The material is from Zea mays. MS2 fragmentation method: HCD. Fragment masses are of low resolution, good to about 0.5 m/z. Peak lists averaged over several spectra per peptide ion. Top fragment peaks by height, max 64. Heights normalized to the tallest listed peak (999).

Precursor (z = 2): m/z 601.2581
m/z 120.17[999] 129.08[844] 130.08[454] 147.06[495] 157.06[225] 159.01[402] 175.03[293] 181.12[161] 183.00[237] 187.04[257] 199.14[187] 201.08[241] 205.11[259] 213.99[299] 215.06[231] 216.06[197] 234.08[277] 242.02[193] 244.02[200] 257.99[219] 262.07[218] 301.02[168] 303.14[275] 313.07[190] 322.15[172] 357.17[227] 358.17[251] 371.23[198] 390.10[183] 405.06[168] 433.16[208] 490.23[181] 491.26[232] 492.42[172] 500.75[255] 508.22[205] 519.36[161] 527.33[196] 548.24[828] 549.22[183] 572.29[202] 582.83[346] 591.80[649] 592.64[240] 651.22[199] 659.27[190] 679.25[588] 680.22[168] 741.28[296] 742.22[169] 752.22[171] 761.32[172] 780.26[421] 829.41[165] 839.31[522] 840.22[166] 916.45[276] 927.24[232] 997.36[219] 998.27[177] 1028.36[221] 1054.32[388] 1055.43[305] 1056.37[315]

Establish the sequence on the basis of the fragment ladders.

Charge 2+ and m/z 601.2581 put the neutral mass of the precursor at 1200.502 Da.

y ions, from the C-terminus, starting at water plus a proton (19.018):
y1 175.03: +156.01 = R
y2 303.14: +128.11 = K/Q
y3 390.10: +86.96 = S
y4 491.26: +101.16 = T
y5 548.24: +56.98 = G
y6 679.25: +131.01 = M
y(n) 839.31: +160.06 = a gap that could be C + G
y(n) 997.36: +158.05 = a gap that could be A + S, or G + T
y(n) 1054.32: +56.96 = G
From the last y ion to the intact peptide (MH+): 147.19 = F

The b series is read from the N-terminus and starts from a proton (1.007):
b2 205.11: +204.10 = a gap that could be C + T, or F + G, or G + M(+15.99)
b3 262.07: +56.96 = G

Across the two ladders, b 262.07 to the complement of y 839.31: 101.14 = T

Putting the steps together: FGGT[160.06 Da]MGTS(K/Q)R. This is not a full sequence.

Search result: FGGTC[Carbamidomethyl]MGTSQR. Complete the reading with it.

160.06: C[Carbamidomethyl], 160.031 by calculation
Peptide mass: 1200.502 Da (calculated).

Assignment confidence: confident
Fragment assignments: 157.06 (y1-H2O), 175.03 (y1), 187.04 (b2-H2O), 205.11 (b2), 234.08 (a3), 244.02 (b3-H2O), 262.07 (b3), 303.14 (y2), 390.10 (y3), 491.26 (y4), 548.24 (y5), 549.22 (y5 iso1), 679.25 (y6), 680.22 (y6 iso1), 839.31 (y7), 840.22 (y7 iso1), 997.36 (y9), 998.27 (y9 iso1), 1054.32 (y10), 1055.43 (y10 iso1)